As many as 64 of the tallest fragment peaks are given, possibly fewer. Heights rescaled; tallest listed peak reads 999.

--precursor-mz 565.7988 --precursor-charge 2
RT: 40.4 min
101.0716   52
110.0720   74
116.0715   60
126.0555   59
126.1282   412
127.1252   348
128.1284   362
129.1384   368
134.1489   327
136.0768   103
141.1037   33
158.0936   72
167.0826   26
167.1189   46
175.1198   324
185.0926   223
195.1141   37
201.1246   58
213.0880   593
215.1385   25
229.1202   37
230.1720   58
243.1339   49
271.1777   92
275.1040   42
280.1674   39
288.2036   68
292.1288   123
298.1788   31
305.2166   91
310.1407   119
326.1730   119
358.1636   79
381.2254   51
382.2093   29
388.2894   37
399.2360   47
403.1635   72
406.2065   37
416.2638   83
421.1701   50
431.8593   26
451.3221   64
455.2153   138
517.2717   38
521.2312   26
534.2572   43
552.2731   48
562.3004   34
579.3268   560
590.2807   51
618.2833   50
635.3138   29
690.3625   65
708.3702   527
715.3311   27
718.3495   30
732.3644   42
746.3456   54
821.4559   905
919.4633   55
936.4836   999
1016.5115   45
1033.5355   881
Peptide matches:
1. PPDIEYQIR (0.99)
Molecular formula: C51H79N13O16
Calculated monoisotopic mass: 1129.5768 Da
Error: +5.5 ppm
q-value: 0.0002
Measured neutral mass: 1129.583 Da
Ions assigned:
| m/z | ion |
|---|---|
| 101.0716 | immonium Q |
| 136.0768 | immonium Y |
| 158.0936 | y1-NH3 |
| 167.1189 | a2 |
| 175.1198 | y1 |
| 185.0926 | internal PD-CO |
| 195.1141 | b2 |
| 201.1246 | internal DI-CO |
| 213.0880 | internal PD |
| 215.1385 | internal IE-CO |
| 229.1202 | internal DI |
| 243.1339 | internal IE |
| 271.1777 | y2-NH3 |
| 288.2036 | y2 |
| 292.1288 | b3-H2O |
| 310.1407 | b3 |
| 326.1730 | internal PDI |
| 358.1636 | internal DIE |
| 399.2360 | y3-NH3 |
| 416.2638 | y3 |
| 455.2153 | internal PDIE |
| 517.2717 | y8 2+ |
| 534.2572 | b5-H2O |
| 552.2731 | b5 |
| 562.3004 | y4-NH3 |
| 579.3268 | y4 |
| 618.2833 | internal PDIEY |
| 690.3625 | y5-H2O |
| 708.3702 | y5 |
| 715.3311 | b6 |
| 821.4559 | y6 |
| 919.4633 | y7-NH3 |
| 936.4836 | y7 |
| 1016.5115 | y8-NH3 |
| 1033.5355 | y8 |

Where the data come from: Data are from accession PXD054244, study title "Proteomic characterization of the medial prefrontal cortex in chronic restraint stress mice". Species of origin: Mus musculus. Experimental condition: material: medial prefrontal cortex. Proteolysis was carried out with trypsin. Measurements were performed with Orbitrap Fusion Lumos as the instrument.